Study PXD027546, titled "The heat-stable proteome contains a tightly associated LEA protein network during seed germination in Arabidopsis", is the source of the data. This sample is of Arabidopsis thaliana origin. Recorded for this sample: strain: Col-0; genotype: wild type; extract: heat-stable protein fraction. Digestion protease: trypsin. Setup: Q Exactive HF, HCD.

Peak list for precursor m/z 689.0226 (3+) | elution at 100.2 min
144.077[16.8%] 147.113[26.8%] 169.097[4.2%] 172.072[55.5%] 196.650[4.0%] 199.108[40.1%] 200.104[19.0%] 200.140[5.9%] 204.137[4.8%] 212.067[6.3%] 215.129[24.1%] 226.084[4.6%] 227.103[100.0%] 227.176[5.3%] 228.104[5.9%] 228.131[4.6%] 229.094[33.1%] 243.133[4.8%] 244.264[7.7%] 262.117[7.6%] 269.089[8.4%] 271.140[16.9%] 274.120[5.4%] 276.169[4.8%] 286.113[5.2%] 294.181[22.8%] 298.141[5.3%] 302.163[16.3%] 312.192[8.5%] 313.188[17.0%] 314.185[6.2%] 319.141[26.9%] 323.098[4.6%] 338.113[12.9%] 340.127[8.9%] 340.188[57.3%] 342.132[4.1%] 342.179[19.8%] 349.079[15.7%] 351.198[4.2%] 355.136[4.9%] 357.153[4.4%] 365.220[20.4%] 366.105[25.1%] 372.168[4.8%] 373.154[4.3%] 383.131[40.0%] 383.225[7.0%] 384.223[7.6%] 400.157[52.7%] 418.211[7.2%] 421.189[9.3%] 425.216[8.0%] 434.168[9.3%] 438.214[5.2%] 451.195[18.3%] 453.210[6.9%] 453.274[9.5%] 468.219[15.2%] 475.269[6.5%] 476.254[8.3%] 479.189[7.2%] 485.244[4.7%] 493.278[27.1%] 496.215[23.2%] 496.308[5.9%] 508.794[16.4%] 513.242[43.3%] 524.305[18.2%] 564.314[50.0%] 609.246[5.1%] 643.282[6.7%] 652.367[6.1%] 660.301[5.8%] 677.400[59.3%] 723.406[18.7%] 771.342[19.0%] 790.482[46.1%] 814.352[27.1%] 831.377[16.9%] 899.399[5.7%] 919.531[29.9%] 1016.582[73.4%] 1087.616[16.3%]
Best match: [Carbamyl]-QNNIFNGFAPEILAQAFK
Chance of being right: 90%
Theoretical neutral mass: 2064.0429 Da
Error: +1.5 ppm
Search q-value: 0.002
Protein: 12S seed storage protein CRB (CRB, P15456)
Residues: 205-222
Organism: Arabidopsis thaliana
Observed mass: 2064.046 Da
Residues whose order the peaks leave open: F5-G7
Annotation: y1 = 147.113, y2 = 294.181, y3 = 365.220, y4 = 493.278, y5 = 564.314, y6 = 677.400, y7 = 790.482, y8 = 919.531, y9 = 1016.582, y9^2 = 508.794, y10 = 1087.616, b1 = 172.072, b2 = 286.113, b3 = 400.157, b4 = 513.242, b7 = 831.377, y2-H2O = 276.169, y4-H2O = 475.269, y4-NH3 = 476.254, b2-NH3 = 269.089, b3-NH3 = 383.131, b4-NH3 = 496.215, b5-NH3 = 643.282, b7-NH3 = 814.352, a1 = 144.077, a4 = 485.244, internal AP = 169.097, internal PE-CO = 199.108, internal AQ = 200.104, internal PE = 227.103, internal IL = 227.176, internal NN = 229.094, internal EI = 243.133, internal FN = 262.117, internal AQA = 271.140, internal APE = 298.141, internal LAQ = 313.188, internal FNG = 319.141, internal PEI = 340.188, internal NNI = 342.179, internal LAQA = 384.223, internal AQAF = 418.211, internal PEIL = 453.274, internal PEILA = 524.305, internal PEILAQ = 652.367, internal PE isotope = 228.104